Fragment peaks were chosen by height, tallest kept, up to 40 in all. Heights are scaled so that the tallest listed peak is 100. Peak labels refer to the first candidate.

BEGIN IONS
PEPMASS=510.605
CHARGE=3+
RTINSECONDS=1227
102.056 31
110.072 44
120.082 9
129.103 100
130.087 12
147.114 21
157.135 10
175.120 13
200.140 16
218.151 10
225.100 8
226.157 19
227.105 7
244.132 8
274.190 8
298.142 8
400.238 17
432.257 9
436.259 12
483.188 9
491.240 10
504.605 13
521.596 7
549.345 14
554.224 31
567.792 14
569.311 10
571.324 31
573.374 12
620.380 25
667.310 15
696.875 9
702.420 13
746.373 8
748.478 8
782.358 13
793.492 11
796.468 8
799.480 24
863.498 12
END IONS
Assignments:
ion	m/z
y1	147.114
y2	218.151
y4	436.259
y5	549.345
y6	620.380
y7	748.478
y8	863.498
y8 2+	432.257
y13 2+	696.875
b2	225.100
b4	483.188
b5	554.224
b6	667.310
b9 2+	491.240
y1-H2O	129.103
y1-NH3	130.087
y2-H2O	200.140
precursor-H2O 3+	504.605
internal DK	244.132
imm(E)	102.056
imm(H)	110.072
imm(F)	120.082
Sequences that fit: {"HSEEAIDKAIFAAK": "confident, 99%"}
Modifications: none
Monoisotopic mass: 1528.7886 Da
Source protein: Trimethylamine methyltransferase MttB (DEACI_1266, A0A8S0VWA2)
Protein positions: 220-233

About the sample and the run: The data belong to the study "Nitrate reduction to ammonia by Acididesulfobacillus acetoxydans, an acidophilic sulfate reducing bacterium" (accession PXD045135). The sample derives from Acididesulfobacillus acetoxydans. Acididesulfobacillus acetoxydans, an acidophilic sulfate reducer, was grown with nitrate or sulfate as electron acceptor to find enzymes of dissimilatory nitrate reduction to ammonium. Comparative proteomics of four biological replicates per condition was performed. The peptides result from digestion with trypsin. Measured on Orbitrap Exploris 480 (HCD).